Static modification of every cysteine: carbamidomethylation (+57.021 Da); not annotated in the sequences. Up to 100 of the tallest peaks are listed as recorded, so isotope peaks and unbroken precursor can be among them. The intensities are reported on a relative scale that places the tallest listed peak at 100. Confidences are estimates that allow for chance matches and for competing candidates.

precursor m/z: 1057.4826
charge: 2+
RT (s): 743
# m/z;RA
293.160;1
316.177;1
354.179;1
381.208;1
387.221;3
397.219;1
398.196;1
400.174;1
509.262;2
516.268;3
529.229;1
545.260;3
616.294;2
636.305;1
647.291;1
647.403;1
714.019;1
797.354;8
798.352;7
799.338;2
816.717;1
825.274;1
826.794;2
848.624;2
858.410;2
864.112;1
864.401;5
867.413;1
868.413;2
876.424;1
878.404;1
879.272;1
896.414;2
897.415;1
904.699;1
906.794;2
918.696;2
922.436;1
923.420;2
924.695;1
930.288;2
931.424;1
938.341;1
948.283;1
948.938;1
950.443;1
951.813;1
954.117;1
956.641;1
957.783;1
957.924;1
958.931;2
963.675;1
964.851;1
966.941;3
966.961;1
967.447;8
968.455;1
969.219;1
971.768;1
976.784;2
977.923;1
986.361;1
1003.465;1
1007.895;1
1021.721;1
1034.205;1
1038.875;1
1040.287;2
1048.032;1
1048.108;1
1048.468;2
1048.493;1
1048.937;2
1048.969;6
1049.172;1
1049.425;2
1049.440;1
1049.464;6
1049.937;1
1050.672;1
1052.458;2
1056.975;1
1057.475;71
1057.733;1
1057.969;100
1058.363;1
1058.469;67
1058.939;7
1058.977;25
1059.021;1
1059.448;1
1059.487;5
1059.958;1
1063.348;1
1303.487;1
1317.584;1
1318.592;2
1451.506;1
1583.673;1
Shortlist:
  SEVASGDNKQTTVSNSQQAY [90%]
Modifications: none | Calculated monoisotopic mass: 2112.9560 Da | Precursor mass error: -2.5 ppm | Explained intensity: 72% | From protein: 14-3-3 protein beta/alpha (YWHAB, P31946) | Residues: 132-151 | Observed mass: 2112.951 Da | Residues whose order the peaks leave open: S1-A4, S5-G6, D7-T12, S14-Q17
Fragment annotation: 1057.969 is p^2 M+1; 1057.475 is p^2; 1058.469 is p^2 M+2; 1058.977 is p^2 M+3; 967.447 is b19^2 M+1; 797.354 is y7; 798.352 is y7 M+1; 1048.969 is p-NH3^2; 864.401 is y16^2; 966.941 is b19^2; 896.414 is y8; 1048.468 is p-H2O^2; 858.410 is b17-H2O^2; 878.404 is y8-H2O; 867.413 is b17^2; 922.436 is b18-H2O^2; 931.424 is b18^2; 957.924 is b19-H2O^2; 897.415 is y8 M+1; 1317.584 is b13; 1583.673 is y14

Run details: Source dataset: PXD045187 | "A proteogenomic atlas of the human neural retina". The sample under study is from Homo sapiens. Proteolysis: chymotrypsin. Data acquired on timsTOF Pro 2.